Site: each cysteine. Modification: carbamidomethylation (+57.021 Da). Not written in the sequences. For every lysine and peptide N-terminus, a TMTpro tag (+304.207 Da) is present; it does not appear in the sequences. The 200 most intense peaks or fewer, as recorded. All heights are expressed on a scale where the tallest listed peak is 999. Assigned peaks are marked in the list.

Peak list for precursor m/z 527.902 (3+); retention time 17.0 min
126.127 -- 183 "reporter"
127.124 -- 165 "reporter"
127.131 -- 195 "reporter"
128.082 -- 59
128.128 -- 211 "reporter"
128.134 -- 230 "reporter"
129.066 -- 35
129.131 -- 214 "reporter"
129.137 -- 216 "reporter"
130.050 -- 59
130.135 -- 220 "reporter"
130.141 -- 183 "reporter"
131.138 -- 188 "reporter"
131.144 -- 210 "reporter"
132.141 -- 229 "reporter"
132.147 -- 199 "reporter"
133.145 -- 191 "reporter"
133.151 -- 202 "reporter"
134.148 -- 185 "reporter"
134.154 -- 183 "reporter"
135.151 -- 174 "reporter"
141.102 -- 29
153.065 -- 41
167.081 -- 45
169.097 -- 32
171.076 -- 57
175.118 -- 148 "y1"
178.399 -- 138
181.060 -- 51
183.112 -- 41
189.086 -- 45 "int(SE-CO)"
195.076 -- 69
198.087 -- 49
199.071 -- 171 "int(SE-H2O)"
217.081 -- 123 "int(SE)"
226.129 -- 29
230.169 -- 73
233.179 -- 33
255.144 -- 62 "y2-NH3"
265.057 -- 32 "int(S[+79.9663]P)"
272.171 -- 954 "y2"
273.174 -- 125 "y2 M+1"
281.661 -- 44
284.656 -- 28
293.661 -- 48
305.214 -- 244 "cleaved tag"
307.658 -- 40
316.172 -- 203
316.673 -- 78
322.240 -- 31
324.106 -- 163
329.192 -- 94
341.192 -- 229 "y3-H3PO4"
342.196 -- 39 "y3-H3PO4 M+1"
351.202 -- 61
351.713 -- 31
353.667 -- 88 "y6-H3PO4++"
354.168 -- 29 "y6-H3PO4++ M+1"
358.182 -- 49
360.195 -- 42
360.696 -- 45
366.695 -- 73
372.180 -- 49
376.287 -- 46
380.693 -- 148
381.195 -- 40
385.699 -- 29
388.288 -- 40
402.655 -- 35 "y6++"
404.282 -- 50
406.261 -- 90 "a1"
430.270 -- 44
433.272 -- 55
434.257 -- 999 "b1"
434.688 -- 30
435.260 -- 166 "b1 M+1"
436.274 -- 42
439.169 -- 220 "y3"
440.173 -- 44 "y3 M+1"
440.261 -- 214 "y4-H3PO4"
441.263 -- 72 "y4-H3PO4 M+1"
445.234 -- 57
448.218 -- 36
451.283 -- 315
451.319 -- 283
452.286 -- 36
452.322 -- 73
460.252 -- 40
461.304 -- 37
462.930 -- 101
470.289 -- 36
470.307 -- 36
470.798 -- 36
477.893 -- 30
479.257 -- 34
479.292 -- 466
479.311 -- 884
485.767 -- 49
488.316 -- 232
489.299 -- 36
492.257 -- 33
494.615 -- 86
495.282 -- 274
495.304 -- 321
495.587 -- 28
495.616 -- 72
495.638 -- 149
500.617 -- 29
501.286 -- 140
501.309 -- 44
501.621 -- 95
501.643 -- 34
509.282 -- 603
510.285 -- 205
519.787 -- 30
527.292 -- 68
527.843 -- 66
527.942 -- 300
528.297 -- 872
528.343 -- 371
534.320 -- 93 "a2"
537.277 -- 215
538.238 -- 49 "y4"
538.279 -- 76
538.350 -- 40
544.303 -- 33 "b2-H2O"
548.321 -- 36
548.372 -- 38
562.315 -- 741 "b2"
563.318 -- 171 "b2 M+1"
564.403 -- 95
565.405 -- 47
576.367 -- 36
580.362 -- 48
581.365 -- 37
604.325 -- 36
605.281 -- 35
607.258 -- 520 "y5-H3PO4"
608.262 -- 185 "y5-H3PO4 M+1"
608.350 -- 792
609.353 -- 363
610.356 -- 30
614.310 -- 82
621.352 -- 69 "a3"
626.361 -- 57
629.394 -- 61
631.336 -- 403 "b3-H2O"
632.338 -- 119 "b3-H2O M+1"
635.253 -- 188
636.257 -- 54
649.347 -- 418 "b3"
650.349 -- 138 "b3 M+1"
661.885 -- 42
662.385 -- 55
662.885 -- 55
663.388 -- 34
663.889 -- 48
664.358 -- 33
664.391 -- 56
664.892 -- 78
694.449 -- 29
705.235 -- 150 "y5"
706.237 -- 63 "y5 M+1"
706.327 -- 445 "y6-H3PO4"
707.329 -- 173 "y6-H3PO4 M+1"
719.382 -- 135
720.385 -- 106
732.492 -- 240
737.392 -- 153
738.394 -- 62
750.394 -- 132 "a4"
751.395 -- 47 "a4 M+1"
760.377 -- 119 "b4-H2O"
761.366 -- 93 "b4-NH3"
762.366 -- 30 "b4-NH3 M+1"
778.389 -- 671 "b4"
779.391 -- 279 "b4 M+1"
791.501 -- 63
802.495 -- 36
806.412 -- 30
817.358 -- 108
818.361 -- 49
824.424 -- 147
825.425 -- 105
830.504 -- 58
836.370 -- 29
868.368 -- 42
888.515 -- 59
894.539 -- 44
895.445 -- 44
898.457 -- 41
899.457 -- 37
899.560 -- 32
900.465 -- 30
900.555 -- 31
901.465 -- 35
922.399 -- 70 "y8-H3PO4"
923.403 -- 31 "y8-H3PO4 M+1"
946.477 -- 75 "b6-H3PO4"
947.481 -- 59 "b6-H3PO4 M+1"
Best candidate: EQSEVS[+79.9663]VS[+79.9663]PR
Confidence: 99%
Runners-up: n/a
Matched intensity: 49%
Cleavages seen: 9 of 9
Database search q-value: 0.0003
Protein's organism: Homo sapiens

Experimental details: Sample: Homo sapiens. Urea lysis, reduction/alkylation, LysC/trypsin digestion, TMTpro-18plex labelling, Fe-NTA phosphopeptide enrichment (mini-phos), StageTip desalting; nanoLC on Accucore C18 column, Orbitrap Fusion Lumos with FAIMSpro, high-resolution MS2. For digestion, trypsin was used. The fragmentation method was HCD, and the measurements were made on Orbitrap Fusion Lumos.